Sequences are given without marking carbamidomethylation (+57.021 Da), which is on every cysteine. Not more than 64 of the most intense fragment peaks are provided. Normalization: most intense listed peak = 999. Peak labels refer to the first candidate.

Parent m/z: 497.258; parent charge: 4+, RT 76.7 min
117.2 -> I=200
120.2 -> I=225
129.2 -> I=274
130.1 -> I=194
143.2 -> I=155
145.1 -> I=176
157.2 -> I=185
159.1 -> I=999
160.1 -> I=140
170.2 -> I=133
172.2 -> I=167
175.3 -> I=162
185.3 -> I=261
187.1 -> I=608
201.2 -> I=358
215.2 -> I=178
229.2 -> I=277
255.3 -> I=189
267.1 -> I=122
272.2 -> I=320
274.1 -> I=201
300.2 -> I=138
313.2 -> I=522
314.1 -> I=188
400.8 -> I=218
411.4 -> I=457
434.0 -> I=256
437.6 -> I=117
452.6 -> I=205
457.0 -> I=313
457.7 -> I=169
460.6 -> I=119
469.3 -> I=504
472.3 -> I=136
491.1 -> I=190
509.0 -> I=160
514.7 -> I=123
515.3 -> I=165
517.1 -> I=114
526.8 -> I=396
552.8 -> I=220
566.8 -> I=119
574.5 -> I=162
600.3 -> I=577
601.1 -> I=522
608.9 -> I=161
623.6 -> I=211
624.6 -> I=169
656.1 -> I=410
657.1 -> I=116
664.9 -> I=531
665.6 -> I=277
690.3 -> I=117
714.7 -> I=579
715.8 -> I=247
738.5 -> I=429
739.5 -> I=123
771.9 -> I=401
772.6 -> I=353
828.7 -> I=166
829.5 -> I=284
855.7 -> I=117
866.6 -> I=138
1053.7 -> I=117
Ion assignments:
175.3 → y1+
274.1 → y2+
411.4 → y3+
623.6 → y5+
738.5 → y6+
866.6 → y7+
434.0 → y7++
469.3 → y8++
526.8 → y9++
600.3 → y10++
400.8 → y10+++
664.9 → y11++
714.7 → y12++
771.9 → y13++
828.7 → y14++
552.8 → y14+++
145.1 → b2+
117.2 → a2+
313.2 → b3-H2O+ or y8+++
120.2 → imm F
159.1 → imm W
739.5 → y6+ M+1
Rank 1: GSWLDVEFDAKDIVHVR, probability 99%
Calculated mass: 1985.0007 Da
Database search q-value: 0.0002
Organism: Methylorubrum extorquens
Neutral mass: 1985.003 Da
Residues whose order the peaks leave open: G1-S2, I13-V14

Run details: The sample comes from Methylorubrum extorquens PA1. Sample conditions: strain: PA1; material: bacterial cells. Digestion was done with trypsin. How were the spectra acquired? On Orbitrap Fusion, using HCD. The fragment scans are low resolution (about ±0.5 m/z).